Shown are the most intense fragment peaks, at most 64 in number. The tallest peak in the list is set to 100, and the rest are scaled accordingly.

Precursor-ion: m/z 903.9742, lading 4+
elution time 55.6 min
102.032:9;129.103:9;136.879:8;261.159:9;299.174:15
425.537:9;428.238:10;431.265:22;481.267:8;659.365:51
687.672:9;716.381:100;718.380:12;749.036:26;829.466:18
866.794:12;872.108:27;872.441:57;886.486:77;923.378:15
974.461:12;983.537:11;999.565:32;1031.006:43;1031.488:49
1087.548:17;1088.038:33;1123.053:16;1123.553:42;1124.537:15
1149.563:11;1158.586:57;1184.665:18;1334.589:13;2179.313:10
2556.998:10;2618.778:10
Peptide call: ELDDTHPDPEIAKLEDELLAAINALGIGPMGLGGK
Posterior probability: 90%
PTMs: none | Precursor mass error: +7.9 ppm | Intensity explained: 76% | Bonds covered: 14 of 34 | From protein: Fumarate hydratase (C3Y92_04755, A0A4P6HYZ6) | Neutral mass: 3611.868 Da
Annotated peaks: y1-18 = 129.103 | y3 = 261.159 | internal AIN = 299.174 | y5 = 431.265 | y7 = 659.365 | b18^3 = 687.672 | y8 = 716.381 | b20^3 = 749.036 | y9 = 829.466 | b24^3 = 872.108 | b24^3 isotope = 872.441 | y10 = 886.486 | b8 = 923.378 | b17^2 = 974.461 | y11 = 999.565 | b18^2 = 1031.006 | b19^2 = 1087.548 | b20^2 = 1123.053 | b20^2 isotope = 1123.553 | b21-18^2 = 1149.563 | b21^2 = 1158.586 | y13 = 1184.665

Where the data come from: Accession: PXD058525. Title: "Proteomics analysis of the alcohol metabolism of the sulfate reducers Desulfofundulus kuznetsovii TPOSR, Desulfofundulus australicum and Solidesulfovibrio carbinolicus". The proteins were cleaved with trypsin. Which instrument and fragmentation? Orbitrap Exploris 480 and HCD.